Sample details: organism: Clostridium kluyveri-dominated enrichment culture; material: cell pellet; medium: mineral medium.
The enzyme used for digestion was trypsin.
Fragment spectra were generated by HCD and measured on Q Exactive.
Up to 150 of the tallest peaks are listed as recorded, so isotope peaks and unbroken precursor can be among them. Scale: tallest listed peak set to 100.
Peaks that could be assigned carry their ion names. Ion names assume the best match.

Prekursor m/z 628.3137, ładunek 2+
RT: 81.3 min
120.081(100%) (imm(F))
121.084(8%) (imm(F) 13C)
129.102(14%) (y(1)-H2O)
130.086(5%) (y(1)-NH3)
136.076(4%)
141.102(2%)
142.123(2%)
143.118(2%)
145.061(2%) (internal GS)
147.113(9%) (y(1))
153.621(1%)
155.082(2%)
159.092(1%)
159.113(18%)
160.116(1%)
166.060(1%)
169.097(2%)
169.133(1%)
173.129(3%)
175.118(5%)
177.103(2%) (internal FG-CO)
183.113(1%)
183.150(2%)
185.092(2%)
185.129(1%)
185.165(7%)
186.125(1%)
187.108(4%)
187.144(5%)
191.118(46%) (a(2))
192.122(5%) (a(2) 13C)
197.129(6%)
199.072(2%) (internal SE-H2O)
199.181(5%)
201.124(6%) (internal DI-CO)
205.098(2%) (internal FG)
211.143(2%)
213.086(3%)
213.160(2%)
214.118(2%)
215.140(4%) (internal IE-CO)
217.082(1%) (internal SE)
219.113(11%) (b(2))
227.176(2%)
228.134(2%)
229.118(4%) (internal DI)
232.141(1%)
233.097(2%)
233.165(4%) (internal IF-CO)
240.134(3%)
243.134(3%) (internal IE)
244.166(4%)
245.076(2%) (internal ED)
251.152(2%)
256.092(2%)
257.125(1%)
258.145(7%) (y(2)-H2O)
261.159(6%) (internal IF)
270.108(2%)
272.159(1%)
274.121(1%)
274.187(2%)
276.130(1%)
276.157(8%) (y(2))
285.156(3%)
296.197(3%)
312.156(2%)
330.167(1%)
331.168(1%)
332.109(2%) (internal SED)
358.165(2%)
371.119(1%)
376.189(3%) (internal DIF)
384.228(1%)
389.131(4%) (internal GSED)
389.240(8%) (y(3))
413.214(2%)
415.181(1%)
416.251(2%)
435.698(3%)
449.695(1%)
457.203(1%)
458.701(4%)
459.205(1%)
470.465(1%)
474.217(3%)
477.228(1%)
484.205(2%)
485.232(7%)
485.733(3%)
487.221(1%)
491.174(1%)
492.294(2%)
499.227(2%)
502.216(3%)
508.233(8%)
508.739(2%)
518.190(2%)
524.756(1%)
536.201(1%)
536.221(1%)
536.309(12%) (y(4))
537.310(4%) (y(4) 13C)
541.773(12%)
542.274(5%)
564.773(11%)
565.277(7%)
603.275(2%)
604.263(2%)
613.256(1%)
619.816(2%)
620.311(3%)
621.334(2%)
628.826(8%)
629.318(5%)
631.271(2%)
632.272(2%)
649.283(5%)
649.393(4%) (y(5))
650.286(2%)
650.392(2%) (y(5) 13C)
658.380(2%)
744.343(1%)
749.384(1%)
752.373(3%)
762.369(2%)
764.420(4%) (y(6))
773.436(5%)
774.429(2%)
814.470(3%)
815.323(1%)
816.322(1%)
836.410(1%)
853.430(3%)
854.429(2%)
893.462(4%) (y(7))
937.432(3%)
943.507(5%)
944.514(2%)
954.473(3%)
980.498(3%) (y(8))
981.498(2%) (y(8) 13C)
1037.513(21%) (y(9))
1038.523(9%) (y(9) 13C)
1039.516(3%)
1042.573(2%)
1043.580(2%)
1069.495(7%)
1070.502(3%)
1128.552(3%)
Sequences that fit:
1. AFGSEDIFIEK (prob. 0.99)
PTMs: none
Calculated mass: 1254.6132 Da
Matched intensity: 51%
Backbone bonds with an ion: 9 of 10
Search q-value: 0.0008